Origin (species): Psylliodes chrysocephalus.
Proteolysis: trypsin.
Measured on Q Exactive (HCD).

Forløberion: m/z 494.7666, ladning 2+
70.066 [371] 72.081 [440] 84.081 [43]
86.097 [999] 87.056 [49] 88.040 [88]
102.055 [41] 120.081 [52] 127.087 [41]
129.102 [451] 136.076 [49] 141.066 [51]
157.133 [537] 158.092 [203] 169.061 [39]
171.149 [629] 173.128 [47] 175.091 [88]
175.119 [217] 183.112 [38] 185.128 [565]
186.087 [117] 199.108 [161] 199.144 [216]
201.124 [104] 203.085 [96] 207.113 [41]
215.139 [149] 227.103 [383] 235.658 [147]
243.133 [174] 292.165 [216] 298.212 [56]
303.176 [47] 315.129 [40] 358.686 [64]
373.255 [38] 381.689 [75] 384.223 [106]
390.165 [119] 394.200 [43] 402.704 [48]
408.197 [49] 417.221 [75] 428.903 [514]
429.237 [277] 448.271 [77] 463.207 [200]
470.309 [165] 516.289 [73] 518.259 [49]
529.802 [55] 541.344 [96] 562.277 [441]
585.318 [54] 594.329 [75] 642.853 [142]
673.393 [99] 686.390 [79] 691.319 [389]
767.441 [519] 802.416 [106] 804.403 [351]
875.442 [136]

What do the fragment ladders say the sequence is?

The precursor appears at m/z 494.7666 with charge 2+; its neutral mass is 987.519 Da.

y series from the C-terminal end, starting value H2O + H+ (19.018):
y1 175.119: +156.101 = R
y2 303.176: +128.057 = Q
y3 463.207: +160.031 = C(+57.02)
y4 562.277: +99.070 = V
y5 691.319: +129.042 = possibly E
y6 804.403: +113.084 = L/I
y7 875.442: +71.039 = A
Difference between MH+ and the last y ion: 113.08 = L/I

b series, reading in from the N-terminus, initial value a proton (1.007):
b2 185.128: +184.121 = possibly A + L/I (order not shown)
b3 298.212: +113.084 = L/I

What the steps support is LAL(129.042 Da)VC[+57.0215]QR; they leave the rest open. L is written for L/I.

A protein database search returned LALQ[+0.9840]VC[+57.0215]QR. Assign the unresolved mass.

Q[+0.9840] accounts for the 129.042 gap (calc. 129.043).
The peptide's calculated mass is 987.517 Da.

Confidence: 99%
Matched peaks: 175.119 y1, 303.176 y2, 463.207 y3, 562.277 y4, 691.319 y5, 804.403 y6, 402.704 y6^2, 875.442 y7, 185.128 b2, 298.212 b3, 158.092 y1-NH3, 157.133 a2, 215.139 LQ[+0.9840]-CO internal, 243.133 LQ[+0.9840] internal, 72.081 immonium V, 86.097 immonium L/I